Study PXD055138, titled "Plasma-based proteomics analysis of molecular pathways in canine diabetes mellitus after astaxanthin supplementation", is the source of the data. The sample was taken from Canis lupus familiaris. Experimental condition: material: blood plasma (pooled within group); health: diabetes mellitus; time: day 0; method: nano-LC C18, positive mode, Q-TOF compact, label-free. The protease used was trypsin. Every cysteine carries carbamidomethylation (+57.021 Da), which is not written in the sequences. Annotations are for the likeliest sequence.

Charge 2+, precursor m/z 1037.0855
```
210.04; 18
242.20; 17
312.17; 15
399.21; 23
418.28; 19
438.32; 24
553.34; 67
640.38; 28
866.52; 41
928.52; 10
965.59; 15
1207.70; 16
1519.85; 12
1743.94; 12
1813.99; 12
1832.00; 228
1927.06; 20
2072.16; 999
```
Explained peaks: {"242.20": "b2", "418.28": "y4", "438.32": "b4", "553.34": "b5", "640.38": "b6", "866.52": "y8", "928.52": "b17(2+)", "965.59": "y9", "1207.70": "b11", "1813.99": "y17-H2O", "1832.00": "y17", "1927.06": "b18"}
Best hit: KIPVDSPELEVPLTHSIAK
Chance of being right: 90%
Mods: none; Chemical formula: C94H157N23O29; Monoisotopic mass: 2072.1518 Da; Precursor error: +2.3 ppm; Matched intensity: 32%; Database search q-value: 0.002; Order not fixed by the main ion series: K1-I2, P3-V4, P7-E10, P12-H15, S16-I17